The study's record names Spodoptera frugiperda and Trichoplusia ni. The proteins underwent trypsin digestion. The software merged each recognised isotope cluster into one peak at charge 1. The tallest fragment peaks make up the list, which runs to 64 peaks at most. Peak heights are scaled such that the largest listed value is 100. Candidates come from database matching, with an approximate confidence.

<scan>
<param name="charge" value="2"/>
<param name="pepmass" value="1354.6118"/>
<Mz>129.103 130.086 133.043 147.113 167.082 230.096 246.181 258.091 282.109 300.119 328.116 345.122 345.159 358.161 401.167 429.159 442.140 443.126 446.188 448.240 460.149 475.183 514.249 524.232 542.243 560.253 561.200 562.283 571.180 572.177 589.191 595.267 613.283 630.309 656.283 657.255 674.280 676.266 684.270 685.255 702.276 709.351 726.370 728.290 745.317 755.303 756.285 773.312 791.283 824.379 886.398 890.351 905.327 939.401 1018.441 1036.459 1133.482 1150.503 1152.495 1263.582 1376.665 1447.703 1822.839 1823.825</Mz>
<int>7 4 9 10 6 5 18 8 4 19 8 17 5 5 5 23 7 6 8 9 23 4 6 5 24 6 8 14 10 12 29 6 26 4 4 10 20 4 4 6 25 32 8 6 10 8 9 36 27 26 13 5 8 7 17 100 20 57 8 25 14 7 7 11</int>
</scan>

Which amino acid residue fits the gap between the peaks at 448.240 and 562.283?
Observed difference: 114.043. Matching residue: asparagine (N). Residue mass: 114.043.

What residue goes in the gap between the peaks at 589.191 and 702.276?
The match is leucine or isoleucine (L/I): gap 113.085, residue mass 113.084.

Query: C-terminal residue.
Lysine, written K.

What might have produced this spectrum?
C[Carbamidomethyl]PSDELAITNC[Carbamidomethyl]ALINPDDFNSDVK
How sure: 99%

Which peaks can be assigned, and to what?
129.103 [y1-H2O] | 130.086 [y1-NH3] | 133.043 [a1] | 147.113 [y1] | 230.096 [a2] | 246.181 [y2] | 258.091 [b2] | 282.109 [int PSD-H2O] | 300.119 [int PSD] | 328.116 [int PDD] | 345.122 [b3] | 345.159 [int C[Carbamidomethyl]AL] | 358.161 [int DEL] | 429.159 [int PSDE] | 442.140 [b4-H2O] | 448.240 [y4] | 460.149 [b4] | 475.183 [int PDDF] | 542.243 [int PSDEL] | 561.200 [a5] | 562.283 [y5] | 571.180 [b5-H2O] | 589.191 [b5] | 613.283 [int PSDELA] | 674.280 [a6] | 684.270 [b6-H2O] | 702.276 [b6] | 709.351 [y6] | 745.317 [a7] | 755.303 [b7-H2O] | 773.312 [b7] | 824.379 [y7] | 886.398 [b8] | 939.401 [y8] | 1018.441 [y9-H2O] | 1036.459 [y9] | 1133.482 [y10-NH3] | 1150.503 [y10] | 1263.582 [y11] | 1376.665 [y12] | 1447.703 [y13] | 1822.839 [y16]

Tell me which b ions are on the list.
b2, b3, b4, b5, b6, b7 and b8.

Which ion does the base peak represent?
mz=1036.459; ion=y9; description=the last 9 residues (PDDFNSDVK), charge 1+

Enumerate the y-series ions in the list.
y1, y2, y4, y5, y6, y7, y8, y9, y10, y11, y12, y13 and y16.

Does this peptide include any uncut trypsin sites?
No missed cleavages.